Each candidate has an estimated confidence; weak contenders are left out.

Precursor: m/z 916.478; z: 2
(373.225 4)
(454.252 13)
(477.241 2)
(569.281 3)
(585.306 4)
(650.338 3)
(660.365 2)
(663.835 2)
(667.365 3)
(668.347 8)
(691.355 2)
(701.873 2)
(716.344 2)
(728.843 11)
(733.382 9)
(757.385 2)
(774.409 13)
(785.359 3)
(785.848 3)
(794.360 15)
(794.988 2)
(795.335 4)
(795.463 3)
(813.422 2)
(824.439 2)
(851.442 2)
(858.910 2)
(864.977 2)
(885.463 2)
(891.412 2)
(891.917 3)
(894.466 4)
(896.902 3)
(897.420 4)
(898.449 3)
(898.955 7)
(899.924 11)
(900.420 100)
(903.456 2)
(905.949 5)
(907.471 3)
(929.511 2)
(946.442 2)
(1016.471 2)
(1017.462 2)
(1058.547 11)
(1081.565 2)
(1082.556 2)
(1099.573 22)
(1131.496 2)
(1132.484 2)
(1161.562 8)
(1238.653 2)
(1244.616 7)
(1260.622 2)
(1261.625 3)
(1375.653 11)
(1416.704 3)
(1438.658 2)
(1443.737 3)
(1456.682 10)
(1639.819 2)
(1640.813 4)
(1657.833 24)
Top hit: MLANFRPVENATVVDR, probability 0.90
Formula: C79H130N24O24S | Calculated mass: 1830.9411 Da | Order not shown by the fragments: M1-N4, F5-R6, P7-V8, A11-V13, V14-D15
Peaks accounted for: 660.365 [y_6] | 663.835 [b_12-H2O²⁺] | 701.873 [y_12²⁺] | 733.382 [b_6] | 757.385 [y_7-NH3] | 774.409 [y_7] | 903.456 [y_8] | 907.471 [precursor-H2O²⁺] | 929.511 [b_8] | 1058.547 [b_9] | 1081.565 [y_10-H2O] | 1082.556 [y_10-NH3] | 1099.573 [y_10] | 1238.653 [y_11-NH3] | 1443.737 [b_13] | 1639.819 [b_15-H2O] | 1640.813 [b_15-NH3] | 1657.833 [b_15]

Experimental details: Proteolysis: trypsin. The measurements used LTQ Orbitrap Velos as the mass spectrometer and CID for fragmentation.